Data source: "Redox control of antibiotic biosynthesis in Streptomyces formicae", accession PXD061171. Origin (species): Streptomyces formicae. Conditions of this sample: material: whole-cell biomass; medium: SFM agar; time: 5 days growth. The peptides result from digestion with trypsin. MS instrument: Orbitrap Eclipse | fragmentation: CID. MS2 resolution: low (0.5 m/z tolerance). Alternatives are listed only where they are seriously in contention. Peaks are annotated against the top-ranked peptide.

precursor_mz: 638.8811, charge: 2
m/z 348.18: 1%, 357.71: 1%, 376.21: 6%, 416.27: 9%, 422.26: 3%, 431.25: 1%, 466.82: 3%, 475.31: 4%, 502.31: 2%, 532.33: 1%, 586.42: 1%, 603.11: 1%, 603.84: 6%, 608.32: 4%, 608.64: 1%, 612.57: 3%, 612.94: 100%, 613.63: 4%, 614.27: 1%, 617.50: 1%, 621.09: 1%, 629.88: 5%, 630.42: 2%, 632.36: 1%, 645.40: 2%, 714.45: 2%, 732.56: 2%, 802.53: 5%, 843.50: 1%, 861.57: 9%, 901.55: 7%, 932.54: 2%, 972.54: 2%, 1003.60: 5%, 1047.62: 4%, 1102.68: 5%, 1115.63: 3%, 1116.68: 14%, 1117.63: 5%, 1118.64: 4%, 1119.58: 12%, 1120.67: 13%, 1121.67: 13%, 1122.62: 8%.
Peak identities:
m/z 416.27: y4+
m/z 802.53: y8+
m/z 901.55: y9+ +V
m/z 376.21: b1+ +(tmtpro)-A
m/z 475.31: b2+ +V
m/z 645.40: b4+ +GL
m/z 732.56: b5+ +S
m/z 861.57: b6+ +E
m/z 932.54: b7+ +A
m/z 1003.60: b8+ +A
m/z 1102.68: b9+ +V
m/z 714.45: b5-H2O+
m/z 843.50: b6-H2O+
m/z 629.88: p-H2O++
Assignment: (tmtpro)-AVGLSEAAVR
Confidence in the match: 99%
PTMs: a TMTpro tag on the N-terminus
Mass error: +0.4 ppm
Matched intensity: 23%
Backbone bonds with an ion: 8 of 9
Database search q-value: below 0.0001
Order not shown by the fragments: G3-L4